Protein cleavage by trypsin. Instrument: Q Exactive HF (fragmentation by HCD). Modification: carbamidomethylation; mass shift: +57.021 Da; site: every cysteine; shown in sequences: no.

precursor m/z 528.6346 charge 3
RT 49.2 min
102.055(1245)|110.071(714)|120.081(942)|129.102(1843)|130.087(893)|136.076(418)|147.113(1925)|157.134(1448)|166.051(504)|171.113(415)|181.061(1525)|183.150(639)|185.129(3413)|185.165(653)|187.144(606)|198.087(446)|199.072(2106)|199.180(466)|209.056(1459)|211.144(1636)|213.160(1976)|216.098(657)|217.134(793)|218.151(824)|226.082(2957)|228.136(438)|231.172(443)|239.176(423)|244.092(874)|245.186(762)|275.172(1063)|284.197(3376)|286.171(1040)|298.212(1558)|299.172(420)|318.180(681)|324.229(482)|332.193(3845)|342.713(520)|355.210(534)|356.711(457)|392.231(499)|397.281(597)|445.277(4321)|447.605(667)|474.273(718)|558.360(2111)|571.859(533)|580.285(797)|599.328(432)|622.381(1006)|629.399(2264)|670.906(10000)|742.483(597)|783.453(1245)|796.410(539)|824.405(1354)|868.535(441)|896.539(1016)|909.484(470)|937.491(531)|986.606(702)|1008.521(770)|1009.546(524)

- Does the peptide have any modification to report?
  No.

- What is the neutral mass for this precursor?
  Result 1582.882 Da; calc: (m/z − 1.00728) × 3.

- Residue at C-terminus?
  Lysine, K.

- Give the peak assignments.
  147.113 = y1; 218.151 = y2; 275.172 = y3; 332.193 = y4; 445.277 = y5; 558.360 = y6; 629.399 = y7; 742.483 = y8; 986.606 = y10; 571.859 = y11^2; 622.381 = y12^2; 670.906 = y13^2; 447.605 = y13^3; 244.092 = b2; 129.102 = y1-H2O; 130.087 = y1-NH3; 226.082 = b2-H2O; 580.285 = b5-H2O; 824.405 = b7-H2O; 937.491 = b8-H2O; 1008.521 = b9-H2O; 102.055 = a1; 216.098 = a2; 157.134 = internal-LA-CO; 171.113 = internal-LG; 185.129 = internal-LA; 228.136 = internal-LGG; 284.197 = internal-ILG; 298.212 = internal-LAI; 299.172 = internal-LGGA; 355.210 = internal-PTR; 599.328 = internal-PTRPF; 120.081 = imm F

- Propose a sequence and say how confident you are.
  1. ENPTRPFLAILGGAK (99%)